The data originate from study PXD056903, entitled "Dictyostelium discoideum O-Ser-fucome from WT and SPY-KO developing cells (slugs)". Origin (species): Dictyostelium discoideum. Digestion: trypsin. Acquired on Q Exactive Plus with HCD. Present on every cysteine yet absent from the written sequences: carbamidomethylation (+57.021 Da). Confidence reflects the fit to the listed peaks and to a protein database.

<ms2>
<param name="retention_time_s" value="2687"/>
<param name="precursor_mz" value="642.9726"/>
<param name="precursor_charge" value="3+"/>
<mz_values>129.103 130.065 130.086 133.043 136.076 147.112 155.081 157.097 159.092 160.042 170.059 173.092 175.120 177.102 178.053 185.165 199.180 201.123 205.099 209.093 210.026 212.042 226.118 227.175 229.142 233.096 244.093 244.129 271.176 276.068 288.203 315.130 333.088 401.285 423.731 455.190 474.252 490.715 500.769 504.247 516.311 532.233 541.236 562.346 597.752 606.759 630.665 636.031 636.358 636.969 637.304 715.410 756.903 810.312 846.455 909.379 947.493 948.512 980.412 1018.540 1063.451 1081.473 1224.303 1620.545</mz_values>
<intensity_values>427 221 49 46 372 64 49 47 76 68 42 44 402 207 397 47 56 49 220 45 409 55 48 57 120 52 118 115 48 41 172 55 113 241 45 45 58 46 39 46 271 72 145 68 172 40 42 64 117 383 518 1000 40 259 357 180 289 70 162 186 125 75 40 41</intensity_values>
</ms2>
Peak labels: 175.120 y1; 288.203 y2; 401.285 y3; 516.311 y4; 715.410 y6; 846.455 y7; 423.731 y7^2; 947.493 y8; 474.252 y8^2; 1018.540 y9; 244.129 b2; 810.312 b7; 909.379 b8; 455.190 b8^2; 980.412 b9; 490.715 b9^2; 1081.473 b10; 541.236 b10^2; 606.759 b11^2; 271.176 y2-17; 500.769 y9-18^2; 226.118 b2-18; 1063.451 b10-18; 532.233 b10-18^2; 597.752 b11-18^2; 636.969 precursor-18^3; 637.304 precursor-17^3; 155.081 int. AT-18; 173.092 int. AT; 199.180 int. IL-28; 205.099 int. TM-28; 227.175 int. IL; 233.096 int. TM; 244.093 int. QD; 315.130 int. AQD; 333.088 int. CGD; 133.043 Imm-C(cam); 136.076 Imm-Y
Candidates:
1. DKYCGDAVATMAQDILR | firm
Formula: C80H131N23O28S2
Calculated monoisotopic mass: 1925.8975 Da
Protein match: Conditioned medium factor receptor 1 (cmfB, Q9U641)
Location: 117-133
Organism: Dictyostelium discoideum
Order taken from the database: D1-K2, Y3-A7, A12-Q13